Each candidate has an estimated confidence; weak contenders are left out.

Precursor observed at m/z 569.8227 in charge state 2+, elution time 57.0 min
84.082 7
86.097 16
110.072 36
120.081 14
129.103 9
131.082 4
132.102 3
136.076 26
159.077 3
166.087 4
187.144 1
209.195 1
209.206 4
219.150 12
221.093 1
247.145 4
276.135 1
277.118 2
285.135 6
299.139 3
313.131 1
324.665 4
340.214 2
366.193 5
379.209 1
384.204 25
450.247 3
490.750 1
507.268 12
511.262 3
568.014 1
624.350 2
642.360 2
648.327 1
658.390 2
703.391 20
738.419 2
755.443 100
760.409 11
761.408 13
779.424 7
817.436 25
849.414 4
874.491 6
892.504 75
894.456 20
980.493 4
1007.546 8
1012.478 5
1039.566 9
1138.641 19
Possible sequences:
  VFHPRQELI, 99%
PTMs: none; Formula: C53H83N15O13; Calculated mass: 1137.6295 Da; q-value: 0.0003; From protein: Coatomer subunit alpha (COPA, P53621); Residues: 256-264; Taxon: Homo sapiens; Residues whose order the peaks leave open: R5-E7
Interpreted peaks:
- 132.10: y1
- 658.39: y5
- 755.44: y6
- 892.50: y7
- 1039.57: y8
- 247.15: b2
- 384.20: b3
- 894.46: b7
- 1007.55: b8
- 738.42: y6-NH3
- 874.49: y7-H2O
- 366.19: b3-H2O
- 219.15: a2
- 1138.64: precursor
- 285.14: internal-FH
- 511.26: internal-PRQE
- 624.35: internal-PRQEL
- 86.10: imm. L/I
- 110.07: imm. H
- 120.08: imm. F

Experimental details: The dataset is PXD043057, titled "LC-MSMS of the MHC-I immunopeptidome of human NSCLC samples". The origin of the sample is Homo sapiens. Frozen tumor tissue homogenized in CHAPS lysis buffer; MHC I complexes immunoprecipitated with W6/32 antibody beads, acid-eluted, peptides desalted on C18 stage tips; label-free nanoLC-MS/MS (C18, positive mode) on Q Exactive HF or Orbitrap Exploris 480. Sample conditions: material: lung tumor tissue; clinical group: non-small cell lung carcinoma; extract: MHC class I immunoprecipitation (W6/32), eluted peptides. There was no protease digestion in this experiment.